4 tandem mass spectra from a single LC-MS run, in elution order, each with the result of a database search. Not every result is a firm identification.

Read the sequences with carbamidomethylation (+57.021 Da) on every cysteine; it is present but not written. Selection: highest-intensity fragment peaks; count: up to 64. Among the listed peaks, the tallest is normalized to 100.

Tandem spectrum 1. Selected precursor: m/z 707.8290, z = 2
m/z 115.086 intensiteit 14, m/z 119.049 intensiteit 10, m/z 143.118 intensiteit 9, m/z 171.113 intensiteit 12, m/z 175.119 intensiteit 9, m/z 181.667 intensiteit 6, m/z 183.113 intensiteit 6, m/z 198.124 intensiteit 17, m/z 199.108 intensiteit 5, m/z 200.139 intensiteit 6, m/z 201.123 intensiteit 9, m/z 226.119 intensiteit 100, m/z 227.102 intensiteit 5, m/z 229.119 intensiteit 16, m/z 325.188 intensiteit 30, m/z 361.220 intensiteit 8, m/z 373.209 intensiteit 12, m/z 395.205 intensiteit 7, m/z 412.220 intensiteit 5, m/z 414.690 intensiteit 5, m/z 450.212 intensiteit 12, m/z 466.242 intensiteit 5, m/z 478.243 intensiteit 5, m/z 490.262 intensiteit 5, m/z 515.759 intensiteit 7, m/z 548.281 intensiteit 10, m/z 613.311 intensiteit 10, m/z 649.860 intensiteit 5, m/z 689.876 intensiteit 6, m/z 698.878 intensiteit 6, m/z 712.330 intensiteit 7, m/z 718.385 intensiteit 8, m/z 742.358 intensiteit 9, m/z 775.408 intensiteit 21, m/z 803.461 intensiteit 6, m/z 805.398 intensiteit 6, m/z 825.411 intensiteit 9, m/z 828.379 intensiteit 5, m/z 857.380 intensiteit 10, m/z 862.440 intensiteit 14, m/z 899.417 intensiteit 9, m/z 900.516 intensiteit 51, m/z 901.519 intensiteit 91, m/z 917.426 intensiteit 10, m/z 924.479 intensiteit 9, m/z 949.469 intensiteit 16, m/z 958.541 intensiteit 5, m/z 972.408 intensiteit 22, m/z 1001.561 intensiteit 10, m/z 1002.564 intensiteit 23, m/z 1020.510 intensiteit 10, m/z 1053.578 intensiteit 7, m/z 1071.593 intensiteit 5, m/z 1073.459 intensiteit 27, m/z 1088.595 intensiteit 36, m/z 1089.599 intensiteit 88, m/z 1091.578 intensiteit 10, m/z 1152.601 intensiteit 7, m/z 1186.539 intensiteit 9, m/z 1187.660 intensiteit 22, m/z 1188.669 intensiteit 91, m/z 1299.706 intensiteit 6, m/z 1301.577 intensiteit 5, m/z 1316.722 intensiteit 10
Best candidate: LDLTDDEFAGYR (very likely, 90%)
Calculated monoisotopic mass: 1413.6412 Da
Protein: Possible dioxygenase (Rv3161c, O53311)
Precursor neutral mass: 1413.643 Da
Fragment annotation:
m/z 115.086 intensiteit 14 [?], m/z 119.049 intensiteit 10 [?], m/z 143.118 intensiteit 9 [?], m/z 171.113 intensiteit 12 [?], m/z 175.119 intensiteit 9 [y1], m/z 181.667 intensiteit 6 [?], m/z 183.113 intensiteit 6 [?], m/z 198.124 intensiteit 17 [?], m/z 199.108 intensiteit 5 [?], m/z 200.139 intensiteit 6 [?], m/z 201.123 intensiteit 9 [a2], m/z 226.119 intensiteit 100 [?], m/z 227.102 intensiteit 5 [?], m/z 229.119 intensiteit 16 [b2], m/z 325.188 intensiteit 30 [?], m/z 361.220 intensiteit 8 [?], m/z 373.209 intensiteit 12 [?], m/z 395.205 intensiteit 7 [y3], m/z 412.220 intensiteit 5 [?], m/z 414.690 intensiteit 5 [?], m/z 450.212 intensiteit 12 [?], m/z 466.242 intensiteit 5 [y4], m/z 478.243 intensiteit 5 [?], m/z 490.262 intensiteit 5 [?], m/z 515.759 intensiteit 7 [?], m/z 548.281 intensiteit 10 [?], m/z 613.311 intensiteit 10 [y5], m/z 649.860 intensiteit 5 [?], m/z 689.876 intensiteit 6 [?], m/z 698.878 intensiteit 6 [?], m/z 712.330 intensiteit 7 [?], m/z 718.385 intensiteit 8 [?], m/z 742.358 intensiteit 9 [y6], m/z 775.408 intensiteit 21 [?], m/z 803.461 intensiteit 6 [?], m/z 805.398 intensiteit 6 [?], m/z 825.411 intensiteit 9 [?], m/z 828.379 intensiteit 5 [?], m/z 857.380 intensiteit 10 [y7], m/z 862.440 intensiteit 14 [?], m/z 899.417 intensiteit 9 [?], m/z 900.516 intensiteit 51 [?], m/z 901.519 intensiteit 91 [?], m/z 917.426 intensiteit 10 [?], m/z 924.479 intensiteit 9 [?], m/z 949.469 intensiteit 16 [?], m/z 958.541 intensiteit 5 [?], m/z 972.408 intensiteit 22 [y8], m/z 1001.561 intensiteit 10 [?], m/z 1002.564 intensiteit 23 [?], m/z 1020.510 intensiteit 10 [?], m/z 1053.578 intensiteit 7 [?], m/z 1071.593 intensiteit 5 [?], m/z 1073.459 intensiteit 27 [y9], m/z 1088.595 intensiteit 36 [?], m/z 1089.599 intensiteit 88 [?], m/z 1091.578 intensiteit 10 [?], m/z 1152.601 intensiteit 7 [?], m/z 1186.539 intensiteit 9 [y10], m/z 1187.660 intensiteit 22 [?], m/z 1188.669 intensiteit 91 [?], m/z 1299.706 intensiteit 6 [?], m/z 1301.577 intensiteit 5 [y11], m/z 1316.722 intensiteit 10 [?]

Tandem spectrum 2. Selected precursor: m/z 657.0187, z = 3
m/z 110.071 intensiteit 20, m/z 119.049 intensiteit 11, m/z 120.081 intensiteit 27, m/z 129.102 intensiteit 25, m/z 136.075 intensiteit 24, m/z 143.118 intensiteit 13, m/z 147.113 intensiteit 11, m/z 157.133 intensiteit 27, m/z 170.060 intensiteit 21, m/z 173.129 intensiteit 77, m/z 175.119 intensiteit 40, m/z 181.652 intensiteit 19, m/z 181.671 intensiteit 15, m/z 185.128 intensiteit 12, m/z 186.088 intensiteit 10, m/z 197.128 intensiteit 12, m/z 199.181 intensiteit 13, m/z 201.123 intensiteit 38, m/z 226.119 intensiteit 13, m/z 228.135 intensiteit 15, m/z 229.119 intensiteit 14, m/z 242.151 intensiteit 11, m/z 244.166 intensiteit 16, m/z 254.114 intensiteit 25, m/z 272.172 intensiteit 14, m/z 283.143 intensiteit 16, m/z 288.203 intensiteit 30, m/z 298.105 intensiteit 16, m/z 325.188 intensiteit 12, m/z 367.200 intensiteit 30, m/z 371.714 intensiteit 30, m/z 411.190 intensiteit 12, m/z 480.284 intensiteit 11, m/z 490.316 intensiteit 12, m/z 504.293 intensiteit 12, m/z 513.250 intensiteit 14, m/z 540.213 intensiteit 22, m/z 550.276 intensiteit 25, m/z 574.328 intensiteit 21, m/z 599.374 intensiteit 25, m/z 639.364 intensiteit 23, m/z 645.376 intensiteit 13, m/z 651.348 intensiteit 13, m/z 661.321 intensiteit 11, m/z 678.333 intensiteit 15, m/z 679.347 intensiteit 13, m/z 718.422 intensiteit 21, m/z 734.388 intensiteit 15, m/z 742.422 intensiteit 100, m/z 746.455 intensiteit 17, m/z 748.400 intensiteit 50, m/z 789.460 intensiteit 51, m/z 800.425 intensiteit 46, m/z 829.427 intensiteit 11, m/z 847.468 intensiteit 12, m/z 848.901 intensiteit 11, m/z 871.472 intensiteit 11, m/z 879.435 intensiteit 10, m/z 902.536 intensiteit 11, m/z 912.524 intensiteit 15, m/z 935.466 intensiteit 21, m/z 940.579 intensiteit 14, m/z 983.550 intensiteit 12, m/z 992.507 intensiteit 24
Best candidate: GGIMADAVAQAAGLPAATVQR selected as M+1 (very likely, 90%)
Calculated monoisotopic mass: 1967.0258 Da
Protein: DNA ligase B (ligB, P9WNV5)
Precursor neutral mass: 1968.034 Da (M+1 peak)
Fragment annotation:
m/z 110.071 intensiteit 20 [?], m/z 119.049 intensiteit 11 [?], m/z 120.081 intensiteit 27 [?], m/z 129.102 intensiteit 25 [?], m/z 136.075 intensiteit 24 [?], m/z 143.118 intensiteit 13 [?], m/z 147.113 intensiteit 11 [?], m/z 157.133 intensiteit 27 [?], m/z 170.060 intensiteit 21 [?], m/z 173.129 intensiteit 77 [?], m/z 175.119 intensiteit 40 [y1], m/z 181.652 intensiteit 19 [?], m/z 181.671 intensiteit 15 [?], m/z 185.128 intensiteit 12 [?], m/z 186.088 intensiteit 10 [?], m/z 197.128 intensiteit 12 [?], m/z 199.181 intensiteit 13 [?], m/z 201.123 intensiteit 38 [?], m/z 226.119 intensiteit 13 [?], m/z 228.135 intensiteit 15 [b3], m/z 229.119 intensiteit 14 [?], m/z 242.151 intensiteit 11 [?], m/z 244.166 intensiteit 16 [?], m/z 254.114 intensiteit 25 [?], m/z 272.172 intensiteit 14 [?], m/z 283.143 intensiteit 16 [?], m/z 288.203 intensiteit 30 [?], m/z 298.105 intensiteit 16 [?], m/z 325.188 intensiteit 12 [?], m/z 367.200 intensiteit 30 [?], m/z 371.714 intensiteit 30 [y7(2+)], m/z 411.190 intensiteit 12 [?], m/z 480.284 intensiteit 11 [?], m/z 490.316 intensiteit 12 [?], m/z 504.293 intensiteit 12 [?], m/z 513.250 intensiteit 14 [?], m/z 540.213 intensiteit 22 [?], m/z 550.276 intensiteit 25 [?], m/z 574.328 intensiteit 21 [y5], m/z 599.374 intensiteit 25 [?], m/z 639.364 intensiteit 23 [?], m/z 645.376 intensiteit 13 [y6], m/z 651.348 intensiteit 13 [?], m/z 661.321 intensiteit 11 [?], m/z 678.333 intensiteit 15 [?], m/z 679.347 intensiteit 13 [?], m/z 718.422 intensiteit 21 [?], m/z 734.388 intensiteit 15 [?], m/z 742.422 intensiteit 100 [y7], m/z 746.455 intensiteit 17 [?], m/z 748.400 intensiteit 50 [?], m/z 789.460 intensiteit 51 [?], m/z 800.425 intensiteit 46 [?], m/z 829.427 intensiteit 11 [?], m/z 847.468 intensiteit 12 [?], m/z 848.901 intensiteit 11 [?], m/z 871.472 intensiteit 11 [?], m/z 879.435 intensiteit 10 [?], m/z 902.536 intensiteit 11 [?], m/z 912.524 intensiteit 15 [y9], m/z 935.466 intensiteit 21 [?], m/z 940.579 intensiteit 14 [?], m/z 983.550 intensiteit 12 [?], m/z 992.507 intensiteit 24 [?]

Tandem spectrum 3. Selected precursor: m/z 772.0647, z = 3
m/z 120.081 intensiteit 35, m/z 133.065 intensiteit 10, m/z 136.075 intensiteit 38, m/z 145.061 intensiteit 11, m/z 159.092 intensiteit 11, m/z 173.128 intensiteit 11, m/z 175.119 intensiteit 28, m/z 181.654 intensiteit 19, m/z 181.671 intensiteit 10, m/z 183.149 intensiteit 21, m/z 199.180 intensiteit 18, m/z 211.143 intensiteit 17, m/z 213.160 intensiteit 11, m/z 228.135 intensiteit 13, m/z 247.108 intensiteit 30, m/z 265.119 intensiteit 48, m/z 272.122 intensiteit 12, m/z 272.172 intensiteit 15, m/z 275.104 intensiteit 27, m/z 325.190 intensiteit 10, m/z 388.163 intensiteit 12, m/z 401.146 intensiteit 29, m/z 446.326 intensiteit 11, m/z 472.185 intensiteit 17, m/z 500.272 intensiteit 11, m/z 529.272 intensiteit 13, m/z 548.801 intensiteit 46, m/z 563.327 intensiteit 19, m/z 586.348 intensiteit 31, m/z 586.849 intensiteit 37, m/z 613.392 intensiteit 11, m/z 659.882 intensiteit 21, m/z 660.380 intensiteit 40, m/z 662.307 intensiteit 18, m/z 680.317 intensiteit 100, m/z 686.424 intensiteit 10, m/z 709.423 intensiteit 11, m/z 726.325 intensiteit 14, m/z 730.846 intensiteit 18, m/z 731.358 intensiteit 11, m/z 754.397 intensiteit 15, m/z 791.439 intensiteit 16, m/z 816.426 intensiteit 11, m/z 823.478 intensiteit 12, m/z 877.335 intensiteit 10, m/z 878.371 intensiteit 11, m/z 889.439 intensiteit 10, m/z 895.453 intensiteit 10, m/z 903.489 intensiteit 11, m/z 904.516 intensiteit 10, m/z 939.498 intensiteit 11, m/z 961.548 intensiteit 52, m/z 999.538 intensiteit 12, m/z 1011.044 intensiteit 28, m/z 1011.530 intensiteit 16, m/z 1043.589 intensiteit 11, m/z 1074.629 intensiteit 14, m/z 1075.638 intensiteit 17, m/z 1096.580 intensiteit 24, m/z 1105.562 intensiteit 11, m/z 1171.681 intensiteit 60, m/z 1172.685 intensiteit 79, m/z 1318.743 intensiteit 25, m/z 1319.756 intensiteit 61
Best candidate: EYGSACNLVFPIGIIDRPYK selected as M+2 (likely, 80%); or EYGSACN[+0.9840]LVFPIGIIDRPYK selected as M+1 (long shot, 10%)
Deamidation and a 13C precursor both add about 1 Da.
Protein: ESX-5 secretion system protein EccC5 (eccC5, P9WNA5)
Precursor neutral mass: 2313.172 Da (M+2 peak)
Fragment annotation for the first candidate:
m/z 120.081 intensiteit 35 [F immonium], m/z 133.065 intensiteit 10 [?], m/z 136.075 intensiteit 38 [Y immonium], m/z 145.061 intensiteit 11 [?], m/z 159.092 intensiteit 11 [?], m/z 173.128 intensiteit 11 [?], m/z 175.119 intensiteit 28 [?], m/z 181.654 intensiteit 19 [?], m/z 181.671 intensiteit 10 [?], m/z 183.149 intensiteit 21 [?], m/z 199.180 intensiteit 18 [?], m/z 211.143 intensiteit 17 [?], m/z 213.160 intensiteit 11 [?], m/z 228.135 intensiteit 13 [?], m/z 247.108 intensiteit 30 [?], m/z 265.119 intensiteit 48 [a2], m/z 272.122 intensiteit 12 [?], m/z 272.172 intensiteit 15 [?], m/z 275.104 intensiteit 27 [b2-H2O], m/z 325.190 intensiteit 10 [?], m/z 388.163 intensiteit 12 [int CNL], m/z 401.146 intensiteit 29 [?], m/z 446.326 intensiteit 11 [?], m/z 472.185 intensiteit 17 [?], m/z 500.272 intensiteit 11 [?], m/z 529.272 intensiteit 13 [?], m/z 548.801 intensiteit 46 [?], m/z 563.327 intensiteit 19 [y4], m/z 586.348 intensiteit 31 [y10(2+)], m/z 586.849 intensiteit 37 [y10(2+)+i], m/z 613.392 intensiteit 11 [?], m/z 659.882 intensiteit 21 [y11(2+)], m/z 660.380 intensiteit 40 [y11(2+)+i], m/z 662.307 intensiteit 18 [?], m/z 680.317 intensiteit 100 [?], m/z 686.424 intensiteit 10 [?], m/z 709.423 intensiteit 11 [y12(2+)], m/z 726.325 intensiteit 14 [?], m/z 730.846 intensiteit 18 [?], m/z 731.358 intensiteit 11 [?], m/z 754.397 intensiteit 15 [?], m/z 791.439 intensiteit 16 [y6], m/z 816.426 intensiteit 11 [?], m/z 823.478 intensiteit 12 [?], m/z 877.335 intensiteit 10 [b8-H2O], m/z 878.371 intensiteit 11 [?], m/z 889.439 intensiteit 10 [?], m/z 895.453 intensiteit 10 [?], m/z 903.489 intensiteit 11 [?], m/z 904.516 intensiteit 10 [y7], m/z 939.498 intensiteit 11 [?], m/z 961.548 intensiteit 52 [y8], m/z 999.538 intensiteit 12 [?], m/z 1011.044 intensiteit 28 [?], m/z 1011.530 intensiteit 16 [?], m/z 1043.589 intensiteit 11 [?], m/z 1074.629 intensiteit 14 [y9], m/z 1075.638 intensiteit 17 [y9+i], m/z 1096.580 intensiteit 24 [?], m/z 1105.562 intensiteit 11 [?], m/z 1171.681 intensiteit 60 [y10], m/z 1172.685 intensiteit 79 [y10+i], m/z 1318.743 intensiteit 25 [y11], m/z 1319.756 intensiteit 61 [y11+i]

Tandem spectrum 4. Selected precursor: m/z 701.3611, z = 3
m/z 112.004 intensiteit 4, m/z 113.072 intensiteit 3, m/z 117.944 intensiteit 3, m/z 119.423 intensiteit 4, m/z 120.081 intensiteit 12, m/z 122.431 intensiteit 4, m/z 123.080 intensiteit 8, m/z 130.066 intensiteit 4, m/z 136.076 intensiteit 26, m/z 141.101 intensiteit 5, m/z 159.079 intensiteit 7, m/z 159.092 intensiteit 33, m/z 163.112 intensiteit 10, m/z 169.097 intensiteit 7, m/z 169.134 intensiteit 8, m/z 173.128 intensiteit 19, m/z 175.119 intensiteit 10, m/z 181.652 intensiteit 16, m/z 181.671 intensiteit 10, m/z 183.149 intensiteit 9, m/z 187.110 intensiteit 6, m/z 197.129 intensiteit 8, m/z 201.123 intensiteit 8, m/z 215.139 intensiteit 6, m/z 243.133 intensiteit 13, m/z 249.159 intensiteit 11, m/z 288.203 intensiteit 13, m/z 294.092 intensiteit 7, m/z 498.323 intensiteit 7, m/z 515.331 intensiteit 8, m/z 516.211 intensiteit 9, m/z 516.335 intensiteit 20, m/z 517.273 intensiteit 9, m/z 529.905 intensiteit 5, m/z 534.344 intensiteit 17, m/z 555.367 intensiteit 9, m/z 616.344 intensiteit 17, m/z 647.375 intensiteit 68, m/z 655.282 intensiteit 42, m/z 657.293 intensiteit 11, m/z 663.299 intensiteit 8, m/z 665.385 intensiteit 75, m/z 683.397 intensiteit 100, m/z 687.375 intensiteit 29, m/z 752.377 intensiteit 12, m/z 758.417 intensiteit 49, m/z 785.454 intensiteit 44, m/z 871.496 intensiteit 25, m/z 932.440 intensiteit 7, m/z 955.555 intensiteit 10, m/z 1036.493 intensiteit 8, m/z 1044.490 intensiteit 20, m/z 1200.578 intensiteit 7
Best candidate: LELTESDANAWIAAVNDLR selected as M+1 (near certain, 99%)
Calculated monoisotopic mass: 2100.0487 Da
Protein: Oxidative stress regulator AosR (aosR, P9WM25)
Precursor neutral mass: 2101.061 Da (M+1 peak)
Fragment annotation:
m/z 112.004 intensiteit 4 [?], m/z 113.072 intensiteit 3 [?], m/z 117.944 intensiteit 3 [?], m/z 119.423 intensiteit 4 [?], m/z 120.081 intensiteit 12 [?], m/z 122.431 intensiteit 4 [?], m/z 123.080 intensiteit 8 [?], m/z 130.066 intensiteit 4 [?], m/z 136.076 intensiteit 26 [?], m/z 141.101 intensiteit 5 [?], m/z 159.079 intensiteit 7 [?], m/z 159.092 intensiteit 33 [W immonium], m/z 163.112 intensiteit 10 [?], m/z 169.097 intensiteit 7 [?], m/z 169.134 intensiteit 8 [?], m/z 173.128 intensiteit 19 [?], m/z 175.119 intensiteit 10 [y1], m/z 181.652 intensiteit 16 [?], m/z 181.671 intensiteit 10 [?], m/z 183.149 intensiteit 9 [?], m/z 187.110 intensiteit 6 [?], m/z 197.129 intensiteit 8 [?], m/z 201.123 intensiteit 8 [?], m/z 215.139 intensiteit 6 [a2], m/z 243.133 intensiteit 13 [b2], m/z 249.159 intensiteit 11 [?], m/z 288.203 intensiteit 13 [y2], m/z 294.092 intensiteit 7 [?], m/z 498.323 intensiteit 7 [?], m/z 515.331 intensiteit 8 [?], m/z 516.211 intensiteit 9 [?], m/z 516.335 intensiteit 20 [?], m/z 517.273 intensiteit 9 [y4], m/z 529.905 intensiteit 5 [?], m/z 534.344 intensiteit 17 [?], m/z 555.367 intensiteit 9 [?], m/z 616.344 intensiteit 17 [y5], m/z 647.375 intensiteit 68 [?], m/z 655.282 intensiteit 42 [?], m/z 657.293 intensiteit 11 [?], m/z 663.299 intensiteit 8 [?], m/z 665.385 intensiteit 75 [?], m/z 683.397 intensiteit 100 [?], m/z 687.375 intensiteit 29 [y6], m/z 752.377 intensiteit 12 [?], m/z 758.417 intensiteit 49 [y7], m/z 785.454 intensiteit 44 [?], m/z 871.496 intensiteit 25 [y8], m/z 932.440 intensiteit 7 [?], m/z 955.555 intensiteit 10 [?], m/z 1036.493 intensiteit 8 [?], m/z 1044.490 intensiteit 20 [b10], m/z 1200.578 intensiteit 7 [?]

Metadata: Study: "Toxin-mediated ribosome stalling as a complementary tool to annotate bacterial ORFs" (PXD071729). In terms of species, the sample is from Mycobacterium tuberculosis H37Rv. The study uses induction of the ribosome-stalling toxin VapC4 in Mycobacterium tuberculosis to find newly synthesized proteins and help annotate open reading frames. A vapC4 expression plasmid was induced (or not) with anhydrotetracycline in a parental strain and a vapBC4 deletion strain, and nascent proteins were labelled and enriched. Proteins were subjected to digestion with trypsin. Recorded on Orbitrap Eclipse.